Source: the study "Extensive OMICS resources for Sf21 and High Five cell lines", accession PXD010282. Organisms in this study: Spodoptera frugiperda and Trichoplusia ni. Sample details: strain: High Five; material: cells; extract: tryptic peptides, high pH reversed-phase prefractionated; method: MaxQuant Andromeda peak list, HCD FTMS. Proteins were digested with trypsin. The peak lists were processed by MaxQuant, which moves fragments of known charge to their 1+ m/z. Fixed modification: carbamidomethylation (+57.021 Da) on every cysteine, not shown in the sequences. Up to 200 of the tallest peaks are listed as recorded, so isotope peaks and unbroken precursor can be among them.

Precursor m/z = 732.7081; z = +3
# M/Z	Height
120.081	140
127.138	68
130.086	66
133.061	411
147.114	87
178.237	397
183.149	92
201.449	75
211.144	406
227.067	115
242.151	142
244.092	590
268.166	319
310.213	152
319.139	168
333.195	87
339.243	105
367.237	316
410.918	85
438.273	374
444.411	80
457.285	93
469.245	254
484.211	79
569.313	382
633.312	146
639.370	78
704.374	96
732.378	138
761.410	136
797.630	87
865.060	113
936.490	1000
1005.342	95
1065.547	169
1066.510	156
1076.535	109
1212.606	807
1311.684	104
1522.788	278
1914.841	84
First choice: DQFGNLPLVFEPENHVNVK
Confidence in the match: 90%
Could also be: nothing close
Modifications: none
Theoretical neutral mass: 2195.1011 Da
Explained intensity: 47%
Organism: Trichoplusia ni
Neutral mass: 2195.102 Da
Residues whose order the peaks leave open: D1-Q2, F3-L6, P7-L8, P12-V18
Interpreted peaks: 120.081 Imm-F, 130.086 y1-NH3, 147.114 y1, 227.067 b2-NH3, 244.092 b2, 310.213 PLV internal, 319.139 FGN internal, 438.273 NLPL internal, 457.285 PLVF internal, 704.374 y12-NH3++, 761.410 y13++, 936.490 y8, 1065.547 y9, 1212.606 y10, 1311.684 y11